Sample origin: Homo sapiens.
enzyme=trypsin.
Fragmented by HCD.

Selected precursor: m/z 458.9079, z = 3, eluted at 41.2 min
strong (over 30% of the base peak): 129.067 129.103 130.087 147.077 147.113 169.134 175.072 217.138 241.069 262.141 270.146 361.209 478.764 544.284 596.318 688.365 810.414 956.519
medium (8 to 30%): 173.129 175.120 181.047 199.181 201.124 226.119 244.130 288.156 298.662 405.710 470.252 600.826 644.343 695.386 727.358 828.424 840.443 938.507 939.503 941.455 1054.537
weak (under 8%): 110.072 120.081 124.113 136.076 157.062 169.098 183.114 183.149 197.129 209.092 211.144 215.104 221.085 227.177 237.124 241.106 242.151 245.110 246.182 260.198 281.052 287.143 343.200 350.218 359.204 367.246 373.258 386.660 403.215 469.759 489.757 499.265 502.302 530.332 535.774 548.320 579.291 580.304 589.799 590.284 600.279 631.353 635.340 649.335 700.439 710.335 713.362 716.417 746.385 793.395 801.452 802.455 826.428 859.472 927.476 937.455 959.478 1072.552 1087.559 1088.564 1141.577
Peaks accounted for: 147.11 y1, 262.14 y2, 361.21 y3, 590.28 y5, 746.39 y6, 859.47 y7, 956.52 y8, 478.76 y8++, 1087.56 y9, 544.28 y9++, 600.83 y10++, 644.34 y11++, 175.07 b2, 288.16 b3, 129.10 y1-H2O, 130.09 y1-NH3, 244.13 y2-H2O, 343.20 y3-H2O, 938.51 y8-H2O, 469.76 y8-H2O++, 470.25 y8-NH3++, 535.77 y9-NH3++, 635.34 y11-H2O++, 157.06 b2-H2O, 270.15 b3-H2O, 147.08 a2, 173.13 internal SL-CO, 183.11 internal SL-H2O, 183.15 internal PL-CO, 201.12 internal SL, 211.14 internal PL, 215.10 internal DV, 367.25 internal PLR, 499.27 internal LRND, 596.32 internal PLRND, 695.39 internal PLRNDV, 1088.56 y9 iso1
Hits: {"SSLMPLRNDVDK": 0.99}
Mods: none
Calculated mass: 1373.6973 Da
Precursor error: +3.3 ppm
Explained intensity: 55%
Protein match: Solute carrier family 2, facilitated glucose transporter member 12 (SLC2A12, Q8TD20)
Protein positions: 417-428
Organism: Homo sapiens
Precursor neutral mass: 1373.702 Da
Residues the ladder does not order: N8-D9